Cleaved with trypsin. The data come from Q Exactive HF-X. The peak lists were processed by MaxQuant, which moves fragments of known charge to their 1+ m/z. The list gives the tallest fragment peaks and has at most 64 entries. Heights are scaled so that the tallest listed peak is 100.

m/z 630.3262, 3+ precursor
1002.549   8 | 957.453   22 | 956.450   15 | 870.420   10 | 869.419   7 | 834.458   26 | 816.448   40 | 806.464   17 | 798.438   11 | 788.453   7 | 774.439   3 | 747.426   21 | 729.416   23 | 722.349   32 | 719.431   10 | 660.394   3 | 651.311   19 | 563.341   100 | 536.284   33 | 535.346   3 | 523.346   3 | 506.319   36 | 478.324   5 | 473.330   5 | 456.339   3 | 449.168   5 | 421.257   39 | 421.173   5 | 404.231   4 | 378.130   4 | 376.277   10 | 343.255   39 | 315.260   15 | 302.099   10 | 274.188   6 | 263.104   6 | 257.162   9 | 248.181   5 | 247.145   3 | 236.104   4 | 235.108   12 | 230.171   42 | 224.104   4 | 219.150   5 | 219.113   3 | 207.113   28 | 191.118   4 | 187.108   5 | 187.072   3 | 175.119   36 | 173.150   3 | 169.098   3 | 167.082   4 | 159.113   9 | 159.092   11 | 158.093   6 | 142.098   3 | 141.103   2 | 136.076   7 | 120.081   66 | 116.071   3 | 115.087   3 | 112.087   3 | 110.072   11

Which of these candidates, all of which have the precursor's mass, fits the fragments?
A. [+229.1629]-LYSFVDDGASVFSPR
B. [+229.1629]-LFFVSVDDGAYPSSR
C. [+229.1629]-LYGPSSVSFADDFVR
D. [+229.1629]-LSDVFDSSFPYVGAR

C, that is, [+229.1629]-LYGPSSVSFADDFVR. Series b and y, matched ions: 3 for A, 2 for B, 14 for C and 2 for D.

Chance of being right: 0.99
Fragment annotation: 175.119 y1 +R; 274.188 y2 +V; 421.257 y3 +F; 536.284 y4 +D; 651.311 y5 +D; 722.349 y6 +A; 869.419 y7 +F; 956.450 y8 +S; 343.255 b1 +[+229.1629]-L; 506.319 b2 +Y; 563.341 b3 +G; 660.394 b4 +P; 747.426 b5 +S; 834.458 b6 +S; 158.093 y1-NH3; 257.162 y2-NH3; 404.231 y3-NH3; 729.416 b5-H2O; 816.448 b6-H2O; 1002.549 b8-H2O; 315.260 a1; 478.324 a2; 535.346 a3; 719.431 a5; 806.464 a6; 159.113 int(SV-CO); 169.098 int(SV-H2O); 187.072 int(AD); 187.108 int(SV); 191.118 int(FA-CO); 207.113 int(SF-CO); 219.113 int(FA); 219.150 int(FV-CO); 235.108 int(SF); 247.145 int(FV); 263.104 int(DF); 302.099 int(ADD); 378.130 int(DDF); 421.173 int(SFAD); 449.168 int(FADD); 112.087 imm. R-NH3; 120.081 imm. F; 136.076 imm. Y; 230.171 whole tag